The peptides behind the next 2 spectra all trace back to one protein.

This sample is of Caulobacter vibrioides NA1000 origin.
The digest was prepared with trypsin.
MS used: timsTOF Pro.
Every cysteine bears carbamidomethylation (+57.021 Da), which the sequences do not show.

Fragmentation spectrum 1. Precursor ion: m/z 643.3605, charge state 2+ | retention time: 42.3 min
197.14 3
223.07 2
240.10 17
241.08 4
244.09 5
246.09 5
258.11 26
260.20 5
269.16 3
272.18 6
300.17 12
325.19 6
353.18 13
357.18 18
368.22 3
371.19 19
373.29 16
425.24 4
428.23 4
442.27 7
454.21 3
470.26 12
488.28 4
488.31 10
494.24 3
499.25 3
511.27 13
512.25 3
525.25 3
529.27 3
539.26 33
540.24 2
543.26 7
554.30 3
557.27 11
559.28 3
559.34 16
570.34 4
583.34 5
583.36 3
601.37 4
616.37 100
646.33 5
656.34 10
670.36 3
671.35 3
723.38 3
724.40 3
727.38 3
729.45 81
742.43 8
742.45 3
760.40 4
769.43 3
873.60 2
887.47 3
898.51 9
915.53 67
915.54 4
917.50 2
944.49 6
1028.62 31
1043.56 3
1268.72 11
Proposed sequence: EQIWLGADLIK (0.99)
Explained peaks: 240.10 is b2-H2O, 241.08 is b2-NH3, 244.09 is internal-GAD, 258.11 is b2, 260.20 is y2, 300.17 is y6-NH3²⁺, 353.18 is b3-H2O, 357.18 is internal-LGAD, 371.19 is b3, 373.29 is y3, 428.23 is internal-QIW, 488.31 is y4, 539.26 is b4-H2O, 540.24 is b4-NH3, 557.27 is b4, 559.34 is y5, 616.37 is y6, 670.36 is b5, 727.38 is b6, 729.45 is y7, 898.51 is y8-NH3, 915.53 is y8, 1028.62 is y9

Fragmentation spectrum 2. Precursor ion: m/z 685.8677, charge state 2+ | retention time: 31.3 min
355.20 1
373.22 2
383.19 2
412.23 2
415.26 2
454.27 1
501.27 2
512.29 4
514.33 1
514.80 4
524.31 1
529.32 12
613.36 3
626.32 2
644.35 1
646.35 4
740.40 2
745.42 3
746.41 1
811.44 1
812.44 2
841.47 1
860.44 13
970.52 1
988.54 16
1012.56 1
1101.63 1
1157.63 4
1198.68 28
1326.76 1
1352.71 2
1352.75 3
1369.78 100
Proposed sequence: GDPLKDVTELQR (0.99)
Explained peaks: 355.20 is a4, 373.22 is y6²⁺, 383.19 is b4, 454.27 is internal-DPLK, 626.32 is b6, 646.35 is y5, 745.42 is y6, 860.44 is y7, 970.52 is y8-H2O, 988.54 is y8, 1101.63 is y9, 1198.68 is y10
Likely co-fragmented peptide: VIESLALDPTRR/2 at m/z 685.39, with 529.32 is y4, 613.36 is b6, 644.35 is y5, 841.47 is b8, 1157.63 is y10

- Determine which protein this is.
  Imidazolonepropionase-related amidohydrolase (CCNA_00302, A0A0H3C5L3).

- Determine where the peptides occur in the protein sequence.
  EQIWLGADLIK (201-211), GDPLKDVTELQR (406-417).

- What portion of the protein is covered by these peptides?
  Covered residues: 23/429 (5%).